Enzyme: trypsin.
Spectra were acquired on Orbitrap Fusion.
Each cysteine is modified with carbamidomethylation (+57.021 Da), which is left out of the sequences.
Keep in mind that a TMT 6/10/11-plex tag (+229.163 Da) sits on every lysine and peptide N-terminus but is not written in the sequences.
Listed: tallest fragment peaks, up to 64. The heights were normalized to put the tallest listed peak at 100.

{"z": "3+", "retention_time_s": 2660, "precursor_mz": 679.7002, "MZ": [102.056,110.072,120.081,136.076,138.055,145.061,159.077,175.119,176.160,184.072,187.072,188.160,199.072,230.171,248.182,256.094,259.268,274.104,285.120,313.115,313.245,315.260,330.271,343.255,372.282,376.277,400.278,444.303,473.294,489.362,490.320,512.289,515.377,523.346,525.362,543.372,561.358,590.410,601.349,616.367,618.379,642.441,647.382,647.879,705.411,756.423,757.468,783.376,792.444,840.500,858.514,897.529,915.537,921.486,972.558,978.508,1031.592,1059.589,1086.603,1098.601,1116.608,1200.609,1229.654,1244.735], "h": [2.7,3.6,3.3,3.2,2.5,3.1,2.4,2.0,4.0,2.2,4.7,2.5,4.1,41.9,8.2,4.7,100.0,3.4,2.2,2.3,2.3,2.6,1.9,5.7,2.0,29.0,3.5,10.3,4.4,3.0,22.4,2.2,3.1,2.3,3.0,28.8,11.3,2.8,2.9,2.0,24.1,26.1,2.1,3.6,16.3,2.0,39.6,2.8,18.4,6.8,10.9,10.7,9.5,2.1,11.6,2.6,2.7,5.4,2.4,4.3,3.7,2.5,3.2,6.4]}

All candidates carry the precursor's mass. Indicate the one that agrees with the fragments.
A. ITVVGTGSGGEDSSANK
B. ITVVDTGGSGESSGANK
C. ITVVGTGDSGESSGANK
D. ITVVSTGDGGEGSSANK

B, which is ITVVDTGGSGESSGANK.

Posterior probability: 99%
Marked peaks: imm. E at 102.056, int. GS at 145.061, int. TG at 159.077, int. GE at 187.072, tag ion at 230.171, int. DTG-H2O at 256.094, int. DTG at 274.104, a1 at 315.260, b1 at 343.255, y1 at 376.277, b2 at 444.303, y2-NH3 at 473.294, y2 at 490.320, a3 at 515.377, b3-H2O at 525.362, b3 at 543.372, y3 at 561.358, y4-NH3 at 601.349, y4 at 618.379, b4 at 642.441, y5 at 705.411, b5 at 757.468, y6 at 792.444, b6-H2O at 840.500, b6 at 858.514, b7-H2O at 897.529, b7 at 915.537, y7 at 921.486, b8 at 972.558, y8 at 978.508, a9 at 1031.592, b9 at 1059.589, b10-H2O at 1098.601, b10 at 1116.608